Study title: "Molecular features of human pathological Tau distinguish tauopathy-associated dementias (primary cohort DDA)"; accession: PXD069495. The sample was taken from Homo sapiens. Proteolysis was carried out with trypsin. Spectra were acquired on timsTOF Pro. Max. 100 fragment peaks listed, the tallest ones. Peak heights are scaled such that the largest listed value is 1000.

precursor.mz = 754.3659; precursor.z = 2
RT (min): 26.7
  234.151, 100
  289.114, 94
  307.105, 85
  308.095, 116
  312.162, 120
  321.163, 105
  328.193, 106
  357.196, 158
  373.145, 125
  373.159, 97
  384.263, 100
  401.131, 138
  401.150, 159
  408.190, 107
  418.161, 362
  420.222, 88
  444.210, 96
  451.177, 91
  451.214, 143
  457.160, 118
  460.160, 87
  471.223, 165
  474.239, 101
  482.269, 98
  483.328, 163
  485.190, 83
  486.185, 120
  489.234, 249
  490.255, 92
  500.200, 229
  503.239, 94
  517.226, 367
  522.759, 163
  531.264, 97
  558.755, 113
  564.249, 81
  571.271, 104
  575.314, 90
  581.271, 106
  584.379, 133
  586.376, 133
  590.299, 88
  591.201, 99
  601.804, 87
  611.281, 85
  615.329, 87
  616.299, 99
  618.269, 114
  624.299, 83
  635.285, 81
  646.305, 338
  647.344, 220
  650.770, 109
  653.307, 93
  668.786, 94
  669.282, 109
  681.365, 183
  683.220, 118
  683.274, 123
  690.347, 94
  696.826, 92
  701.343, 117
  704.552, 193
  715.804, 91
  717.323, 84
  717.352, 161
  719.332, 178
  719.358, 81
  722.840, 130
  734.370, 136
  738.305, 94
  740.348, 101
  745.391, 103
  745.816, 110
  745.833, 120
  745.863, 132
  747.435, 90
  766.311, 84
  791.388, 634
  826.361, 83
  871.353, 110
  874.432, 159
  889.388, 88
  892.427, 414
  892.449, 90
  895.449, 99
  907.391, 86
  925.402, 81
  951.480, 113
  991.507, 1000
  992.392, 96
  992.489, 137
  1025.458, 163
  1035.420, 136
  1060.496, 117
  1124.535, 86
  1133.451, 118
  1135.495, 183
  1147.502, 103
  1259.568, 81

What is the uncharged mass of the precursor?
Subtract 1.00728 from the m/z and multiply the result by 2: 1506.717 Da.

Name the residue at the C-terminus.
Lysine, written K.

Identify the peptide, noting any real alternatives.
  SNSEVVTGSGLDSQK | very strong, 98%

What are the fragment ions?
| m/z | ion |
|---|---|
| 647.344 | y6 |
| 734.370 | y7 |
| 791.388 | y8 |
| 892.427 | y9 |
| 991.507 | y10 |
| 289.114 | b3 |
| 418.161 | b4 |
| 517.226 | b5 |
| 616.299 | b6 |
| 717.352 | b7 |
| 874.432 | y9-H2O |
| 601.804 | y12-NH3^2+ |
| 401.131 | b4-NH3 |
| 500.200 | b5-NH3 |
| 489.234 | a5 |
| 745.863 | parent-NH3^2+ |
| 444.210 | int(LDSQ) |

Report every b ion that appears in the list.
b3, b4, b5, b6 and b7.

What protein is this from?
Cytoplasmic FMR1-interacting protein 2 (CYFIP2, Q96F07), residues 367 to 381.

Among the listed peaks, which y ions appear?
y6, y7, y8, y9 and y10.

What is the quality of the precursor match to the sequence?
Expected m/z 754.3654; deviation +0.7 ppm.